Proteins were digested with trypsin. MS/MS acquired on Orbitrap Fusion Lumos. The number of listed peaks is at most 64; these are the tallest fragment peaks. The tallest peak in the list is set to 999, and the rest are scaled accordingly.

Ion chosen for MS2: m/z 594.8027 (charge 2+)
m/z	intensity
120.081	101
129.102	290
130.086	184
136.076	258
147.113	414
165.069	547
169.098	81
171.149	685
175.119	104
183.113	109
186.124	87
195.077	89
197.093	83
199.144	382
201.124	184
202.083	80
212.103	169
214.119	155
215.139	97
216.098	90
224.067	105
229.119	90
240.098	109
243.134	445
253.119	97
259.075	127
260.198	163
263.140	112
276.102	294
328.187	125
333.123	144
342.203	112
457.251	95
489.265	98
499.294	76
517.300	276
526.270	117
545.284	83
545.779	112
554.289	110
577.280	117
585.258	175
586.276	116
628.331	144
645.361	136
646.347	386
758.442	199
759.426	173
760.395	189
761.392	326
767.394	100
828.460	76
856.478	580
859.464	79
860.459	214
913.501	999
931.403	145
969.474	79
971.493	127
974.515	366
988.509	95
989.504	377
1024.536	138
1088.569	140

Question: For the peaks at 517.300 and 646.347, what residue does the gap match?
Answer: The spacing comes out at 129.047. That corresponds to glutamate (E), residue mass 129.043.

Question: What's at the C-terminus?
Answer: K, that is, lysine.

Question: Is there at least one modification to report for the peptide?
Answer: Reportable modification: yes; oxidation on M1.

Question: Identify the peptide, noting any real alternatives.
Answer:
  M(ox)QGPLEEQLK (99%)

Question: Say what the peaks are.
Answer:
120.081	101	?
129.102	290	y1-H2O
130.086	184	y1-NH3
136.076	258	?
147.113	414	y1
165.069	547	?
169.098	81	?
171.149	685	?
175.119	104	?
183.113	109	?
186.124	87	?
195.077	89	?
197.093	83	?
199.144	382	?
201.124	184	?
202.083	80	?
212.103	169	b2-CH4SO
214.119	155	?
215.139	97	?
216.098	90	?
224.067	105	?
229.119	90	?
240.098	109	?
243.134	445	?
253.119	97	?
259.075	127	b2-NH3
260.198	163	y2
263.140	112	?
276.102	294	b2
328.187	125	?
333.123	144	b3
342.203	112	?
457.251	95	y8++
489.265	98	?
499.294	76	y4-H2O
517.300	276	y4
526.270	117	?
545.284	83	?
545.779	112	?
554.289	110	?
577.280	117	?
585.258	175	?
586.276	116	?
628.331	144	y5-H2O
645.361	136	?
646.347	386	y5
758.442	199	?
759.426	173	y6
760.395	189	?
761.392	326	?
767.394	100	?
828.460	76	?
856.478	580	y7
859.464	79	?
860.459	214	?
913.501	999	y8
931.403	145	?
969.474	79	?
971.493	127	?
974.515	366	?
988.509	95	?
989.504	377	?
1024.536	138	y9-NH3
1088.569	140	?